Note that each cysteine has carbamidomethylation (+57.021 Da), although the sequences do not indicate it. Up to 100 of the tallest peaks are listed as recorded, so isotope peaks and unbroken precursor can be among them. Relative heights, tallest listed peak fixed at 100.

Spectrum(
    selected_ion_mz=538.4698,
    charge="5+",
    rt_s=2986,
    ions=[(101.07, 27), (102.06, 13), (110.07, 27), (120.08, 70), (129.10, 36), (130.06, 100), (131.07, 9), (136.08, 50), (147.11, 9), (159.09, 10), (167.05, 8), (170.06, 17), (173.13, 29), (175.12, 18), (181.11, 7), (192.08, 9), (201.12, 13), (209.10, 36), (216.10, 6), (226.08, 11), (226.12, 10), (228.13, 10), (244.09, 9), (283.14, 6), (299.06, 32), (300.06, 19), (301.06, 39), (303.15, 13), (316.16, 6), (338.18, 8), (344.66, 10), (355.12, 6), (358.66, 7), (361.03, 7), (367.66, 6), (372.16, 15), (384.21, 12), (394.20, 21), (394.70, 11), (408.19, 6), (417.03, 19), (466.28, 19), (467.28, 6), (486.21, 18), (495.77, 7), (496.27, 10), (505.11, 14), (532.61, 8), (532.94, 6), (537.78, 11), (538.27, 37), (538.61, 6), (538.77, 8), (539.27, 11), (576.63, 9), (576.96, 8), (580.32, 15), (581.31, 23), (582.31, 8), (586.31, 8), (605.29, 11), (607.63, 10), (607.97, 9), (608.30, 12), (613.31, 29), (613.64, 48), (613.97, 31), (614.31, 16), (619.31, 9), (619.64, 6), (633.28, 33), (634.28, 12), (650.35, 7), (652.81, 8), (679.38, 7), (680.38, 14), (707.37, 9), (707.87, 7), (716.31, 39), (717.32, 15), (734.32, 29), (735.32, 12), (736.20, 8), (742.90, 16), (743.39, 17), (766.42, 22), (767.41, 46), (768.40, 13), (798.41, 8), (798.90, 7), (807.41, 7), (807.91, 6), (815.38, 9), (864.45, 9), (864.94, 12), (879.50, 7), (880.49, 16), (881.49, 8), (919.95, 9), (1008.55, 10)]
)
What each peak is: 175.12 = y1; 338.18 = y2; 466.28 = y3; 581.31 = y4; 680.38 = y5; 767.41 = y6; 384.21 = y6++; 880.49 = y7; 1008.55 = y8; 586.31 = y9++; 650.35 = y10++; 707.37 = y11++; 742.90 = y12++; 807.41 = y13++; 864.45 = y14++; 576.63 = y14+++; 619.31 = y15+++; 209.10 = b2; 372.16 = b3; 486.21 = b5; 633.28 = b6; 734.32 = b7; 367.66 = b7++; 495.77 = y8-H2O++; 496.27 = y8-NH3++; 798.41 = y13-H2O++; 919.95 = y15-NH3++; 716.31 = b7-H2O; 358.66 = b7-H2O++; 815.38 = b8-H2O; 408.19 = b8-H2O++; 181.11 = a2; 173.13 = internal TV-CO; 201.12 = internal TV; 216.10 = internal NE-CO; 226.08 = internal NE-H2O; 228.13 = internal VQ; 244.09 = internal NE; 101.07 = imm. Q; 102.06 = imm. E; 110.07 = imm. H; 120.08 = imm. F; 136.08 = imm. Y; 467.28 = y3 13C; 576.96 = y14+++ 13C; 582.31 = y4 13C; 619.64 = y15+++ 13C; 634.28 = b6 13C; 707.87 = y11++ 13C; 717.32 = b7-H2O 13C; 735.32 = b7 13C; 743.39 = y12++ 13C; 768.40 = y6 13C; 798.90 = y13-H2O++ 13C; 807.91 = y13++ 13C; 881.49 = y7 13C
What it could be:
* AHYGGFTVQNEANKYQISVN(+0.98)KYR 80%
* AHYGGFTVQNEANKYQ(+0.98)ISVNKYR 20%
These differ only in where the modification sits.
Protein: Fibrinogen beta chain (FGB, P02675) | Protein positions: 354-376 | Species: Homo sapiens | Measured neutral mass: 2687.313 Da

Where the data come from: Organism of origin: Homo sapiens. Recorded for this sample: material: ejaculated spermatozoa. For digestion, trypsin was used. Fragmentation technique: HCD.